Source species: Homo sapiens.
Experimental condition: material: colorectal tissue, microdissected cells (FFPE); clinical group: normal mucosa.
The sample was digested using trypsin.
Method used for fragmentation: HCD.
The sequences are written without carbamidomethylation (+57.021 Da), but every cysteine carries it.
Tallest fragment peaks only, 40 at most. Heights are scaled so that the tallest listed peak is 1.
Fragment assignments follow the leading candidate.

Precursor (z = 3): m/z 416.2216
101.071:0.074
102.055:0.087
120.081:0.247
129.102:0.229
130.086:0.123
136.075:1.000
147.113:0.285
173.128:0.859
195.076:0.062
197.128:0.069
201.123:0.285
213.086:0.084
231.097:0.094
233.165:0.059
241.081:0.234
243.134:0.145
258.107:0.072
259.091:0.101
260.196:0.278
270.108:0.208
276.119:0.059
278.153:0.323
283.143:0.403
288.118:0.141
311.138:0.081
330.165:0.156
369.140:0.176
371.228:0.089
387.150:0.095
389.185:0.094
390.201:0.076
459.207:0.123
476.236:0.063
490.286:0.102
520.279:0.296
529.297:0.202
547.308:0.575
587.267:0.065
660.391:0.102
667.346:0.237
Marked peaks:
y1 +K	147.113
y2 +I	260.196
y4 +TE	490.286
y5 +G	547.308
y6 +L	660.391
b2 +SI	201.123
b3 +E	330.165
b4 +E	459.207
b5 +Q	587.267
y1-H2O	129.102
y1-NH3	130.086
y3-H2O	371.228
y5-H2O	529.297
a2	173.128
int(TE-H2O)	213.086
int(TE)	231.097
int(EE-H2O)	241.081
int(IE)	243.134
int(EQ)	258.107
int(EE)	259.091
int(GTE-H2O)	270.108
int(GTE)	288.118
int(EEQ-H2O)	369.140
int(EEQ)	387.150
imm Q	101.071
imm E	102.055
Assignment: SIEEQLGTEIK
Estimated probability: 99%
Could also be: none in contention
Monoisotopic mass: 1245.6452 Da; Precursor error: -1.8 ppm; Intensity explained: 62%; From protein: Probable ATP-dependent RNA helicase DDX6 (DDX6, P26196); Location: 448-458; Species: Homo sapiens